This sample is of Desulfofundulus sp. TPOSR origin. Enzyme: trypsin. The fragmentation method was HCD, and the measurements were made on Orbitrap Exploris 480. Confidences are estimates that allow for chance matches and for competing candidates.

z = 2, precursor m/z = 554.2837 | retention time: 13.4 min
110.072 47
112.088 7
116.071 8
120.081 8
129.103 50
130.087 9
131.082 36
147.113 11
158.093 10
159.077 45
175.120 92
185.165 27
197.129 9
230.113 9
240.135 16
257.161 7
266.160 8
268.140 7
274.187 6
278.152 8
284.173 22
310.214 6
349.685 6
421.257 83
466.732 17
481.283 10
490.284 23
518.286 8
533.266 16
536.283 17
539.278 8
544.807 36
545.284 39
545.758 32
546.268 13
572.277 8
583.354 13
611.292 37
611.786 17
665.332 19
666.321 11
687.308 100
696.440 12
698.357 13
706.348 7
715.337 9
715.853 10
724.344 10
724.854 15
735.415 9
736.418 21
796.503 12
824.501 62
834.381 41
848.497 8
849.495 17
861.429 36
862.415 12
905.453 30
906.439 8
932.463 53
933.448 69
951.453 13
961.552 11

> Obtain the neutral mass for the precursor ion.
Computed: 1106.553 Da. Method: (m/z − 1.00728) × 2.

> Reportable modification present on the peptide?
No.

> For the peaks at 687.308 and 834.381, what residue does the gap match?
They sit 147.073 apart, and that matches phenylalanine (F) (residue mass 147.068).

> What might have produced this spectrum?
SAAGREDFVR
How sure: firm, 99%

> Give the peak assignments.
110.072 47 ?
112.088 7 imm R-NH3
116.071 8 ?
120.081 8 imm F
129.103 50 ?
130.087 9 ?
131.082 36 a2
147.113 11 ?
158.093 10 y1-NH3
159.077 45 b2
175.120 92 y1
185.165 27 ?
197.129 9 ?
230.113 9 b3
240.135 16 ?
257.161 7 y2-NH3
266.160 8 ?
268.140 7 ?
274.187 6 y2
278.152 8 ?
284.173 22 ?
310.214 6 ?
349.685 6 ?
421.257 83 y3
466.732 17 y8-NH3^2
481.283 10 ?
490.284 23 ?
518.286 8 ?
533.266 16 ?
536.283 17 y4
539.278 8 ?
544.807 36 ?
545.284 39 p-H2O^2
545.758 32 ?
546.268 13 ?
572.277 8 b6
583.354 13 ?
611.292 37 ?
611.786 17 ?
665.332 19 y5
666.321 11 ?
687.308 100 b7
696.440 12 ?
698.357 13 ?
706.348 7 ?
715.337 9 ?
715.853 10 ?
724.344 10 ?
724.854 15 ?
735.415 9 ?
736.418 21 ?
796.503 12 ?
824.501 62 ?
834.381 41 b8
848.497 8 ?
849.495 17 ?
861.429 36 y7-NH3
862.415 12 ?
905.453 30 a9
906.439 8 ?
932.463 53 y8-NH3
933.448 69 b9
951.453 13 ?
961.552 11 ?

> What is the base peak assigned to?
The ion b7 accounts for m/z 687.308: the first 7 residues (SAAGRED), charge 1+.

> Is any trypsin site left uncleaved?
Yes: after R5 (1 in all).